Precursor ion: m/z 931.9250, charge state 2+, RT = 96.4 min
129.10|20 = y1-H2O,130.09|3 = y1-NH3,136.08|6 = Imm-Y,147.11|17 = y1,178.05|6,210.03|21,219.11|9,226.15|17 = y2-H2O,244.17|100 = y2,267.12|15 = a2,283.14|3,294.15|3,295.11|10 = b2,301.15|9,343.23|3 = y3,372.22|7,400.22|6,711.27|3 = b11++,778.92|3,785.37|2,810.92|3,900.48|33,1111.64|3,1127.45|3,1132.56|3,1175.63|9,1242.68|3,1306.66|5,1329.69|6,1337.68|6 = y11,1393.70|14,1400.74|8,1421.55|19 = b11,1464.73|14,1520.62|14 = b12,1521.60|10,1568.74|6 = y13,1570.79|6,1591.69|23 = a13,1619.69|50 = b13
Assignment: YMAC[+57.0215]C[+57.0215]LMYRGDVVPK [0.90]
Mods: carbamidomethylation on C4 and carbamidomethylation on C5
Elemental formula: C80H127N21O22S4
Intensity explained: 62%
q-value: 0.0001
Precursor neutral mass: 1861.835 Da
Residues whose order the peaks leave open: Y1-M2, A3-C4, C5-D11
Likely also present: SGVGVASMGVMRPELVM[+15.9949]K/2 at m/z 932.47, with y2 = 294.15, b4 = 301.15, b5 = 400.22, b12 = 1132.56, y10 = 1175.63, y11 = 1306.66, y12 = 1393.70, y13 = 1464.73

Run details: The origin of the sample is Arabidopsis thaliana. Sample conditions: strain: Col-0; material: flower buds. Proteolytic enzyme: trypsin. The mass spectrometer was Q Exactive.